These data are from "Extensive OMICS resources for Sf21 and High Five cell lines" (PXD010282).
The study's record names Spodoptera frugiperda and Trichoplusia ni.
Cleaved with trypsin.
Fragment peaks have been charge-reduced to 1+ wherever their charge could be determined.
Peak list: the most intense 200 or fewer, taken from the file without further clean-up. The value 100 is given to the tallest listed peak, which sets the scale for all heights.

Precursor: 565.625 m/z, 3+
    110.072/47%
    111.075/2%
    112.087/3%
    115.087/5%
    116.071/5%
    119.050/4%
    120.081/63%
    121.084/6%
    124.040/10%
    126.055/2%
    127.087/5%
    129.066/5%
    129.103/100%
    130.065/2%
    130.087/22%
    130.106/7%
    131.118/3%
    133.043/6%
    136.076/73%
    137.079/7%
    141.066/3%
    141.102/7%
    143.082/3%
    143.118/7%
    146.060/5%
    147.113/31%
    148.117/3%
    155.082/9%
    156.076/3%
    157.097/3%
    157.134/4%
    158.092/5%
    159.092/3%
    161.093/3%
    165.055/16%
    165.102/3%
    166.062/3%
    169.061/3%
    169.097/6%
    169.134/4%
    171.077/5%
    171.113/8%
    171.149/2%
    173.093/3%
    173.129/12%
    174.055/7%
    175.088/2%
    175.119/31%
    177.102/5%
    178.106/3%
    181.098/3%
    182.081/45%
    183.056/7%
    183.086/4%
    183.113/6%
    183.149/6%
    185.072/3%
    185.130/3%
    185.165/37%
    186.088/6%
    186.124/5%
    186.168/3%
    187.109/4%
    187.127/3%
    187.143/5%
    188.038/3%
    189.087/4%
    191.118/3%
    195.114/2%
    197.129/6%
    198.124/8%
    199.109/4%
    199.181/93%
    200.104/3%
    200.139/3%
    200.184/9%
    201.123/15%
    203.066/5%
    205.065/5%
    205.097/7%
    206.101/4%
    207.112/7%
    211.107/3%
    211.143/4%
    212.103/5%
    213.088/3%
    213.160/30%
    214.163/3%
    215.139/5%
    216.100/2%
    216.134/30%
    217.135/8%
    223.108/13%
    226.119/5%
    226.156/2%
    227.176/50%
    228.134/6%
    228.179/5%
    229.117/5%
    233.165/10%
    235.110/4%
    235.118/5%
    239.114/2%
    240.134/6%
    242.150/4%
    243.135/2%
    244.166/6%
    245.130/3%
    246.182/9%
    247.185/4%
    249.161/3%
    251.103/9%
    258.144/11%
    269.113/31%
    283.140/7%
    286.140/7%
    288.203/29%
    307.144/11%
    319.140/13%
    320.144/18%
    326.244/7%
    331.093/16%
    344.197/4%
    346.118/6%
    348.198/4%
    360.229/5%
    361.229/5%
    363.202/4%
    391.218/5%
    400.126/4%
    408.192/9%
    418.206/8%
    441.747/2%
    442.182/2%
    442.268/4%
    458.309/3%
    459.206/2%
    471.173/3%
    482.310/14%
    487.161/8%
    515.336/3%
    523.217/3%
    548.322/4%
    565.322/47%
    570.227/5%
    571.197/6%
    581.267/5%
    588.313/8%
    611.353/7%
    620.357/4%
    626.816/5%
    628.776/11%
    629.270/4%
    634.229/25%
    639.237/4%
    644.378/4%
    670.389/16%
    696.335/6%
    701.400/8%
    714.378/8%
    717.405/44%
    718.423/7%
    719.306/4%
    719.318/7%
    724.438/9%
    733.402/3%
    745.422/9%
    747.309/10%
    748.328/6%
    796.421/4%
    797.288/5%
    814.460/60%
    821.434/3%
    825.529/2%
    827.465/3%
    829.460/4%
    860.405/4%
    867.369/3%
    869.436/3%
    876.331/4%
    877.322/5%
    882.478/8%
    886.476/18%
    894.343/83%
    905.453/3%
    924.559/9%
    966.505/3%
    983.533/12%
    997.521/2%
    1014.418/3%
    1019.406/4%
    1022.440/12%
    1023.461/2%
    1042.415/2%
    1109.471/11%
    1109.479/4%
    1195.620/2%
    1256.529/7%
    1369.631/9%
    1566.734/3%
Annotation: 147.113 -> y1 | 307.144 -> y2 | 408.192 -> y3 | 523.217 -> y4 | 797.288 -> y6 | 894.343 -> y7 | 1022.440 -> y8 | 1109.471 -> y9 | 1256.529 -> y10 | 628.776 -> y10++ | 1369.631 -> y11 | 227.176 -> b2 | 326.244 -> b3 | 129.103 -> y1-H2O | 130.087 -> y1-NH3 | 876.331 -> y7-H2O | 877.322 -> y7-NH3 | 199.181 -> a2 | 360.229 -> int VLF | 363.202 -> int FSK | 487.161 -> int PNC(cam)D | 120.081 -> immonium F | 133.043 -> immonium C(cam) | 121.084 -> immonium F M+1 | 130.106 -> y1-H2O M+1 | 148.117 -> y1 M+1 | 200.184 -> a2 M+1 | 228.179 -> b2 M+1
Sequence: LIVLFSKPNC(cam)DTC(cam)K (prob. 0.99)
Elemental formula: C74H123N19O22S2
Intensity explained: 30%
Bonds covered: 11 of 13
Protein: Protein disulfide-isomerase A6 homolog (LOC118268073, A0A9R0EJ32)
Location: 40-53
Taxon: Spodoptera frugiperda
Precursor neutral mass: 1693.853 Da
Order not shown by the fragments: N9-C10